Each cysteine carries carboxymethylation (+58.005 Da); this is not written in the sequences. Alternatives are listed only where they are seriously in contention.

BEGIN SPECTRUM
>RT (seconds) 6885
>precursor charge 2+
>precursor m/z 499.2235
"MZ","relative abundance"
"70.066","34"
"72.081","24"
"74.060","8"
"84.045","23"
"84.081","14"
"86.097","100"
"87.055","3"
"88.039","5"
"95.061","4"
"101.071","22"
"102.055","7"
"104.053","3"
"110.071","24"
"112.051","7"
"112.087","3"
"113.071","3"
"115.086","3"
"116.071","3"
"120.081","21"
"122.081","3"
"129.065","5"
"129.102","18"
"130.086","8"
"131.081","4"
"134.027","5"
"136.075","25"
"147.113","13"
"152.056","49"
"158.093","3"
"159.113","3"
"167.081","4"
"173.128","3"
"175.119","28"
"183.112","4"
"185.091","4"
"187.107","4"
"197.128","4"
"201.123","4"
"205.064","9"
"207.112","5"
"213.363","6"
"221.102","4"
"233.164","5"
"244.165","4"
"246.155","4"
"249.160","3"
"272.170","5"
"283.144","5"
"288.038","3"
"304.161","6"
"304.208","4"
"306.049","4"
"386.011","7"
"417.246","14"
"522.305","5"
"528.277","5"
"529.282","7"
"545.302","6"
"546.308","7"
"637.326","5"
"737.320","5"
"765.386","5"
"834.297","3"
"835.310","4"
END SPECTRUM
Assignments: 175.119 is y1, 246.155 is y2, 522.305 is y4, 637.326 is y5, 765.386 is y6, 158.093 is y1-NH3, 134.027 is a1, 205.064 is a2, 84.045 is imm Q-NH3, 86.097 is imm L/I, 88.039 is imm D, 101.071 is imm Q, 112.087 is imm R-NH3, 136.075 is imm Y
Candidates, best first:
- CAQDYLAR, confident
Modified residues: only the fixed ones
Chemical formula: C41H64N12O15S
Calculated mass: 996.4335 Da
Precursor mass error: -1.0 ppm
Share of listed intensity explained: 38%
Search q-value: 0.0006
Neutral mass: 996.432 Da
Residues whose order the peaks leave open: C1-A2, Y5-L6

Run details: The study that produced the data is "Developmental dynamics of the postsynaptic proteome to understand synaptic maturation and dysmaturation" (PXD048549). The study covers Callithrix jacchus and Mus musculus. The sample: health: normal; time: adult; extract: postsynaptic density fraction. The digestion used trypsin. Fragmentation: HCD; instrument: Q Exactive HF-X.